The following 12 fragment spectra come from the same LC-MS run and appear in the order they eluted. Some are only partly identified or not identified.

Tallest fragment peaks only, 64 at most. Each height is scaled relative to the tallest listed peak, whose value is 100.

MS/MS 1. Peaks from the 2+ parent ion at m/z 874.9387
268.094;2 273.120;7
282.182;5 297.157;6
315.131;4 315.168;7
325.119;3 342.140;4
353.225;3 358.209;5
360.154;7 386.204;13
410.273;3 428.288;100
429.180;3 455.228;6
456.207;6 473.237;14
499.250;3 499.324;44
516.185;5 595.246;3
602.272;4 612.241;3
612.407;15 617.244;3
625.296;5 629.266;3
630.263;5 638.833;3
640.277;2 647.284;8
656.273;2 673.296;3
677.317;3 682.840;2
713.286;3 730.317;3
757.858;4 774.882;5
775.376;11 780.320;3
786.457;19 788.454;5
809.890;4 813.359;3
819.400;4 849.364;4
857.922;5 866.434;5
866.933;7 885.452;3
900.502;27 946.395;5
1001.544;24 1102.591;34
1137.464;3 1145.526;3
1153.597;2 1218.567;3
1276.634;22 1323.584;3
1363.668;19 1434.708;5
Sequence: ISNASC[+71.0371]TTNC[+71.0371]LAPLAK
Match confidence: very high, 99%
Chemical formula: C72H125N21O25S2; Species: Homo sapiens; Observed mass: 1747.863 Da; Cleavage: one end was not made by the enzyme
Peak labels: internal SNA = 273.120, internal LAP = 282.182, b3-H2O = 297.157, b3 = 315.168, a4 = 358.209, internal SNAS = 360.154, b4 = 386.204, y4 = 428.288, b5-H2O = 455.228, b5-NH3 = 456.207, b5 = 473.237, y5 = 499.324, y6 = 612.407, b6-H2O = 629.266, b6-NH3 = 630.263, y11²⁺ = 638.833, b6 = 647.284, b7-H2O = 730.317, y14²⁺ = 774.882, y7 = 786.457, y15-NH3²⁺ = 809.890, b8 = 849.364, parent-NH3²⁺ = 866.434, parent-NH3²⁺ M+1 = 866.933, y8 = 900.502, b9-NH3 = 946.395, y9 = 1001.544, y10 = 1102.591, b10 = 1137.464, y11 = 1276.634, y12 = 1363.668, y13 = 1434.708

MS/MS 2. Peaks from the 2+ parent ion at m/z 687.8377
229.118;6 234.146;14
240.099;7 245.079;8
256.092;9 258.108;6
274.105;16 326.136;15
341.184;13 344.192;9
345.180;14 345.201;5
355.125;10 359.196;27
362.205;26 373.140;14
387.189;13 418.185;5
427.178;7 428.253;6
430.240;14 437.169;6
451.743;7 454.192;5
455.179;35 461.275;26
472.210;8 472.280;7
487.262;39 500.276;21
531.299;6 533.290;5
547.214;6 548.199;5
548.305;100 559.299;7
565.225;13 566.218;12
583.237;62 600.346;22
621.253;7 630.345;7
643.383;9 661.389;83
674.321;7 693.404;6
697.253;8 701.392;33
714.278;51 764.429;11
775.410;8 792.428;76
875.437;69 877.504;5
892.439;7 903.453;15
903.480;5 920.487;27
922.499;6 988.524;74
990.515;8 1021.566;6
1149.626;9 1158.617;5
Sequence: EVD[-18.0106]EQMLSVQSK
Match confidence: low, 45%
Other possibilities: EVDE[-18.0106]QMLSVQSK - very low, 35%; E[-18.0106]VDEQMLSVQSK - very low, 10%
Positional isomers that this scan does not fully resolve.
Species: Homo sapiens; Observed mass: 1373.661 Da
Peak labels under the best match: b2 = 229.118, y2 = 234.146, internal EQ-H2O = 240.099, internal EQ = 258.108, b3 = 326.136, y3-H2O = 344.192, y3-NH3 = 345.180, internal D[-18.0106]EQ = 355.125, y3 = 362.205, internal LSVQ = 428.253, b4-H2O = 437.169, y8-H2O²⁺ = 451.743, internal VD[-18.0106]EQ = 454.192, b4 = 455.179, y4 = 461.275, y5 = 548.305, b5-H2O = 565.225, b5-NH3 = 566.218, b5 = 583.237, y6-H2O = 643.383, y6 = 661.389, b6-NH3 = 697.253, b6 = 714.278, y7-NH3 = 775.410, y7 = 792.428, y8-NH3 = 903.453, y8 = 920.487

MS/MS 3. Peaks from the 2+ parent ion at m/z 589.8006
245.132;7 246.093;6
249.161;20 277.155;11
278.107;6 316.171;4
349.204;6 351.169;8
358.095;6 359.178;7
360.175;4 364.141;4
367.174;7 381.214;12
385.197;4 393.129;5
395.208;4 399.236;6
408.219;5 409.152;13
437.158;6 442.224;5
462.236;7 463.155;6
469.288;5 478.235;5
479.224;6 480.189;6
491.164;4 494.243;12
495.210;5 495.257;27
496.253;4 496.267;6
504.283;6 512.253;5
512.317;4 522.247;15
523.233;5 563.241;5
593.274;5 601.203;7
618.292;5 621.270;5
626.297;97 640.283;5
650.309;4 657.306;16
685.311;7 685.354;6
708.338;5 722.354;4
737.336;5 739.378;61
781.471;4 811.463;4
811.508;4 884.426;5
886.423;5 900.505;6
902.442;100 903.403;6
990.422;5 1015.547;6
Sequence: YLYLMNYAK
Match confidence: very high, 99%
Chemical formula: C57H83N11O14S; Observed mass: 1177.587 Da; Cleavage: one end was not made by the enzyme
Peak labels: internal LM = 245.132, internal MN = 246.093, a2 = 249.161, b2 = 277.155, internal LMN = 359.178, y3 = 381.214, internal MNY = 409.152, y4-NH3 = 478.235, internal MNYA = 480.189, y4 = 495.257, y5 = 626.297, y6-NH3 = 722.354, y6 = 739.378, y7 = 902.442

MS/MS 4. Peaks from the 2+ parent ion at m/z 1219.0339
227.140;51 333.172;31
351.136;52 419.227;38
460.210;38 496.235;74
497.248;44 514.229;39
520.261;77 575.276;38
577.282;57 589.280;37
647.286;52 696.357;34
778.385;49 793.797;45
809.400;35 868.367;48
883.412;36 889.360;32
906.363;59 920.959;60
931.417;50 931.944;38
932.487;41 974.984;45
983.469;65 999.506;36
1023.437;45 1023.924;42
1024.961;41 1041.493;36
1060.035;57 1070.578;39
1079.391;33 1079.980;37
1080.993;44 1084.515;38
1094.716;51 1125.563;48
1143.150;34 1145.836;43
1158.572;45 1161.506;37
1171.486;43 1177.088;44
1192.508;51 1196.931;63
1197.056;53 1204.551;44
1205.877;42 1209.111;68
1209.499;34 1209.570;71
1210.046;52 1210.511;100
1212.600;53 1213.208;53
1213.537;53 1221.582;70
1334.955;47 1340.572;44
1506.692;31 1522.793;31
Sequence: FMIQGGDFSNQN[+0.9840]GTGGESIYGEK
Match confidence: low, 40%
Other possibilities: FMIQGGDFSN[+0.9840]QNGTGGESIYGEK - very low, 25%; FMIQGGDFSNQ[+0.9840]NGTGGESIYGEK - very low, 10%
Positional isomers that this scan does not fully resolve.
Observed mass: 2436.053 Da
Peak labels under the best match: y3 = 333.172, y4 = 496.235, b4 = 520.261, b5 = 577.282, y6 = 696.357, y20²⁺ = 1023.437, y21²⁺ = 1079.980, parent-H2O²⁺ = 1210.046, parent-NH3²⁺ = 1210.511, b12 = 1340.572

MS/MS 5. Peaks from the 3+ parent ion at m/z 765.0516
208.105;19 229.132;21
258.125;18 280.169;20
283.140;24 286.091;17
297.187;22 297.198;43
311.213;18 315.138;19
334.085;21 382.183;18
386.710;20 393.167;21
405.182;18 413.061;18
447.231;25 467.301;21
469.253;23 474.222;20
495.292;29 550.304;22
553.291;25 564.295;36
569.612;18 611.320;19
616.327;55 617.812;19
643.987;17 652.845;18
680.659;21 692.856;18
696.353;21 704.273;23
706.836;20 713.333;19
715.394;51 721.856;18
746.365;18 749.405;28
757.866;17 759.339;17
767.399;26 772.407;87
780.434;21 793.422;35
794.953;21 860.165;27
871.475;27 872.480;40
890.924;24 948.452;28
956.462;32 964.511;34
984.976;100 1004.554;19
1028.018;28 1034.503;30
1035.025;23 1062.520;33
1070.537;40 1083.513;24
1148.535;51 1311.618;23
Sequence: no confident match
Observed mass: 2292.133 Da

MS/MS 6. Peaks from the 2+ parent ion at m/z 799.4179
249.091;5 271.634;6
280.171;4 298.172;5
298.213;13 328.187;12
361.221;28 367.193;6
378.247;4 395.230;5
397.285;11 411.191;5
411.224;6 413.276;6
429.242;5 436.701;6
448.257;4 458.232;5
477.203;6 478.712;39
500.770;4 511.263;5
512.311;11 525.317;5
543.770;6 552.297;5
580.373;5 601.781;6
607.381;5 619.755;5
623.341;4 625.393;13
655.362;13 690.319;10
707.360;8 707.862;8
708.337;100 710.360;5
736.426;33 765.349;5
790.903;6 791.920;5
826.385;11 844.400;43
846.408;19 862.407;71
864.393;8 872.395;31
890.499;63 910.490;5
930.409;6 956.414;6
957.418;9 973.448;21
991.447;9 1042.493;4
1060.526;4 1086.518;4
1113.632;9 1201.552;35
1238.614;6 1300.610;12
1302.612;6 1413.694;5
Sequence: AILVDLEPGTMD[-18.0106]SVR
Match confidence: low, 45%
Other possibilities: AILVDLE[-18.0106]PGTMDSVR - very low, 25%; AILVDLEPGT[-18.0106]MDSVR - very low, 15%
Positional isomers that this scan does not fully resolve.
Observed mass: 1596.821 Da
Peak labels under the best match: b3 = 298.213, internal LVD = 328.187, y3 = 361.221, b4 = 397.285, y4 = 458.232, y9-NH3²⁺ = 478.712, b5 = 512.311, y10²⁺ = 543.770, b6-H2O = 607.381, b6 = 625.393, y6 = 690.319, y13²⁺ = 707.360, y13²⁺ M+1 = 707.862, b7-H2O = 736.426, parent-NH3²⁺ = 790.903, y8-H2O = 826.385, y8 = 844.400, b9-H2O = 890.499, y9-NH3 = 956.414, y9 = 973.448, y10 = 1086.518, y11 = 1201.552, y12 = 1300.610, y13 = 1413.694

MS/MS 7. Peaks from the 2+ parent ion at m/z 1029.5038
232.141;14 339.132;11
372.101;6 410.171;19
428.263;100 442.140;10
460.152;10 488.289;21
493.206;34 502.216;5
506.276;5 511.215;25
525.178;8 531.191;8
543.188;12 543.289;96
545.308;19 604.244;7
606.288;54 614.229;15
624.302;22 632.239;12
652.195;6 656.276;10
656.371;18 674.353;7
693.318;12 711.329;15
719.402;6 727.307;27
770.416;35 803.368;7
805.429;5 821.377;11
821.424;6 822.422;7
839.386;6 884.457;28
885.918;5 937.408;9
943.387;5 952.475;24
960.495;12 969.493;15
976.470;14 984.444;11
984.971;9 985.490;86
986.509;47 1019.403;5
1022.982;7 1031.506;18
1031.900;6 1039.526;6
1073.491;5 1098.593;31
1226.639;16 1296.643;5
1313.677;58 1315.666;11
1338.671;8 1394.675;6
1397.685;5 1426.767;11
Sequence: [+27.9949]-AC[+71.0371]ADATLSQITNNIDPVGR
Match confidence: moderate, 65%
Observed mass: 2056.993 Da
Peak labels: y2 = 232.141, y4 = 428.263, b4-H2O = 442.140, b4 = 460.152, b5 = 531.191, y5 = 543.289, a6 = 604.244, b6-H2O = 614.229, b6 = 632.239, y6 = 656.371, b7-H2O = 727.307, y7 = 770.416, y8 = 884.457, b9-NH3 = 943.387, y9 = 985.490, b10 = 1073.491, y10 = 1098.593, y11 = 1226.639, y12-NH3 = 1296.643, y12 = 1313.677, y13 = 1426.767

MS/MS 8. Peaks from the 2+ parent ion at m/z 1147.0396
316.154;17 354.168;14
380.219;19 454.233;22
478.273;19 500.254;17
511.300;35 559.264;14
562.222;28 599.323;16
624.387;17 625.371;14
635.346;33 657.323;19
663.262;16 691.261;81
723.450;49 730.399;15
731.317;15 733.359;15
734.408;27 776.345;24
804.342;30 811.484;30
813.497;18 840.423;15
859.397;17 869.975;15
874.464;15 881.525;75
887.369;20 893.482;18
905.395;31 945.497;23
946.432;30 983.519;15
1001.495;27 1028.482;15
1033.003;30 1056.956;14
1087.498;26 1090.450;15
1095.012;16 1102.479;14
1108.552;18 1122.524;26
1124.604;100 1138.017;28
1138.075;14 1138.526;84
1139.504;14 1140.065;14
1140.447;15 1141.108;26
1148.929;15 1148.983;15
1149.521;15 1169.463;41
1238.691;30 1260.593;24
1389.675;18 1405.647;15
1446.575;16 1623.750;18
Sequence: VEDM[+15.9949]AELTC[+47.9847]LNEASVLHNLK
Match confidence: low, 40%
Observed mass: 2292.065 Da
Peak labels: a3 = 316.154, y4 = 511.300, b5 = 562.222, y5 = 624.387, a6 = 663.262, b6 = 691.261, y6 = 723.450, a7 = 776.345, b7 = 804.342, y8 = 881.525, b8-H2O = 887.369, b8 = 905.395, y10 = 1124.604, parent-H2O²⁺ = 1138.017, parent-NH3²⁺ = 1138.526, b10 = 1169.463

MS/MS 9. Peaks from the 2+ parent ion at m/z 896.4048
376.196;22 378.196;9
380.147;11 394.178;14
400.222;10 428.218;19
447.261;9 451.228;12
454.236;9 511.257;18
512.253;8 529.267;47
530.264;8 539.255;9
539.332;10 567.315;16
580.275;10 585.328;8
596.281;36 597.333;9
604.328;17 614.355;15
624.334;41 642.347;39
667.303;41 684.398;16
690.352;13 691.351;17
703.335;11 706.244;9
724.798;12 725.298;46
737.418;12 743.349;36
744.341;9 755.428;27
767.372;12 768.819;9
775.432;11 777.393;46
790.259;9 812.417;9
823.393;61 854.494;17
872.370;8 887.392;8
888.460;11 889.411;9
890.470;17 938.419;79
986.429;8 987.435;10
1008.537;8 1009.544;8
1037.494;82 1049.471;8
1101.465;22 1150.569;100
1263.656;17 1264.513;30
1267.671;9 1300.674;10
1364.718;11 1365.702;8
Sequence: [+27.9949]-LISWYDNEFGYSNR
Match confidence: moderate, 75%
Other possibilities: LIS[+27.9949]WYDNEFGYSNR - very low, 10%
Positional isomers that this scan does not fully resolve.
Species: Homo sapiens; Observed mass: 1790.795 Da
Peak labels under the best match: y3 = 376.196, y4 = 539.255, y5 = 596.281, b5 = 691.351, y6 = 743.349, parent-H2O²⁺ = 887.392, y8 = 986.429, y8 M+1 = 987.435, b8 = 1049.471, y9 = 1101.465, y10 = 1264.513

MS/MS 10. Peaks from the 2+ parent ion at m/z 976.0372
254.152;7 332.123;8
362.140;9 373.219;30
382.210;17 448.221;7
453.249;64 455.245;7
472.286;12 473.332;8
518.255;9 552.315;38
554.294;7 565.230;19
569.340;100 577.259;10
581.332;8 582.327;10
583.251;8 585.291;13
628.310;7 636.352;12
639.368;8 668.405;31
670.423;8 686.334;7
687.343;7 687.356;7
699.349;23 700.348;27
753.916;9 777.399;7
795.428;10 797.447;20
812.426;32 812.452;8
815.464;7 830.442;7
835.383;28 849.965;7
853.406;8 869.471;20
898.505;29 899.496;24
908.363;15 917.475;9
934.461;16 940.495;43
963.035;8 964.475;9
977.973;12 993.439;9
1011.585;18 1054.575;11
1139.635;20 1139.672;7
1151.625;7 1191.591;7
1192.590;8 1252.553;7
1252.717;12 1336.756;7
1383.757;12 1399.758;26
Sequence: [+27.9949]-LQQAVMLGALTEVPVPTR
Match confidence: high, 85%
Chemical formula: C86H147N23O26S; Species: Homo sapiens; Observed mass: 1950.060 Da
Peak labels: y3 = 373.219, y4 = 472.286, y5-NH3 = 552.315, y5 = 569.340, y6 = 668.405, b6 = 699.349, y7 = 797.447, b7 = 812.426, b8 = 869.471, y8 = 898.505, b9 = 940.495, y9 = 1011.585, y11 = 1139.635, y12 = 1252.717, y13 = 1383.757

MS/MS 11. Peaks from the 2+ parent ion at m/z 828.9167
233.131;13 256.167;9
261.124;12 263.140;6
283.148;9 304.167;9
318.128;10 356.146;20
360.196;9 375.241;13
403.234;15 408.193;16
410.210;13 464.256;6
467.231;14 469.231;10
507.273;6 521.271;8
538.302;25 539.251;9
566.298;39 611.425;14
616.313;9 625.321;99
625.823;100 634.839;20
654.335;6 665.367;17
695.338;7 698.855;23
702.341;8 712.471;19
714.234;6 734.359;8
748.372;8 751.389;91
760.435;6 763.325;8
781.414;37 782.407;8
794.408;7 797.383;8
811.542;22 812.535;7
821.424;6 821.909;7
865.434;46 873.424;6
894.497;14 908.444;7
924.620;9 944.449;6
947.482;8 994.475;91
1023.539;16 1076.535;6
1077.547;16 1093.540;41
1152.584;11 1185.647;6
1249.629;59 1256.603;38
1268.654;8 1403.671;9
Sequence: [+26.0157]-AFYPEEISSM[+15.9949]VLTK
Match confidence: very low, 35%
Observed mass: 1655.819 Da
Peak labels: internal PEE = 356.146, internal M[+15.9949]VL = 360.196, b3 = 408.193, internal PEEI = 469.231, y11-H2O²⁺ = 616.313, y11²⁺ = 625.321, y11²⁺ M+1 = 625.823, b6 = 763.325, y7 = 781.414, y8 = 894.497, y9 = 1023.539, y10 = 1152.584, y11 = 1249.629

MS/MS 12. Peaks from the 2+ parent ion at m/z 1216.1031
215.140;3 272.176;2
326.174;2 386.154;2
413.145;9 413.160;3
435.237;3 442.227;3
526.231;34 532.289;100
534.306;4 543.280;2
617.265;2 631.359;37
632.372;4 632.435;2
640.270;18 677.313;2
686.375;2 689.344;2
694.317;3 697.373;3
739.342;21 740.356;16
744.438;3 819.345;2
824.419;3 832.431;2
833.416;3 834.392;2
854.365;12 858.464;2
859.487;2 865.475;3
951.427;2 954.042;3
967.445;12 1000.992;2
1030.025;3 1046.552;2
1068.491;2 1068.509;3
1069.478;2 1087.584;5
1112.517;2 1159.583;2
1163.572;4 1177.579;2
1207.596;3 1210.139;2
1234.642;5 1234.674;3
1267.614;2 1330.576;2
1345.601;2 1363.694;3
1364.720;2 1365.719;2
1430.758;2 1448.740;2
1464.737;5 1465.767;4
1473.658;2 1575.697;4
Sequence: FDGALNVDLTEFQTNLVPYPR, carrying a sodium ion in place of a proton (+21.982 Da) at an undetermined site
Match confidence: high, 90%
Observed mass: 2430.192 Da
Peak labels: internal LT = 215.140, y2 = 272.176, b4 = 413.145, y3 = 435.237, internal LNVD = 442.227, b5 = 526.231, y4 = 532.289, y5 = 631.359, b6 = 640.270, b7 = 739.342, y6 = 744.438, b8 = 854.365, b9 = 967.445, b10 = 1068.491, y9 = 1087.584, parent-NH3²⁺ = 1207.596, y10 = 1234.642, y11 = 1363.694, y12 = 1464.737

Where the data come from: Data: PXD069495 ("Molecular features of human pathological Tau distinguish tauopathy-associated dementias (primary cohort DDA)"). The analysed material came from Homo sapiens. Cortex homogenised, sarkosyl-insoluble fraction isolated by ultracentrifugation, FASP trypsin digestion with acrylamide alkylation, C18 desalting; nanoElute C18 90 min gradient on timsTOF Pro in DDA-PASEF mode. Conditions of this sample: material: cerebral cortex; clinical group: chronic traumatic encephalopathy; extract: sarkosyl-insoluble fraction. For digestion, trypsin was used. The instrument used was timsTOF Pro.